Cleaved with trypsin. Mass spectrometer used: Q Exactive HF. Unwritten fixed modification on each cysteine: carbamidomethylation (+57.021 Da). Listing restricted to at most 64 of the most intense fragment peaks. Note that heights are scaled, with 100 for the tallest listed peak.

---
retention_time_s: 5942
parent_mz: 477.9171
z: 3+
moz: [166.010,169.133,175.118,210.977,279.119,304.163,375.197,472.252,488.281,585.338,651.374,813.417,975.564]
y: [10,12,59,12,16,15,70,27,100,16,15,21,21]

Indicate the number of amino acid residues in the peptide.
The peptide is 12 residues long.

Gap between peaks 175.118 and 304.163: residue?
Gap of 129.045 observed, consistent with residue mass 129.043 for glutamate (E).

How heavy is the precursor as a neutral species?
1430.729 Da; that is (m/z − 1.00728) times 3.

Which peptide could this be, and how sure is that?
VRSELNNMLAER
Posterior probability: 99%
Not ruled out: none

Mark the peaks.
488.28 [y4+] | 375.20 [y3+] | 175.12 [y1+] | 472.25 [b4+] | 813.42 [b7+] | 585.34 [b5+] | 304.16 [y2+]

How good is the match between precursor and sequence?
The expected m/z is 477.9173, making the error -0.4 ppm.

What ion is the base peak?
Ion: y4+. m/z: 488.281. Corresponds to the last 4 residues (LAER), charge 1+.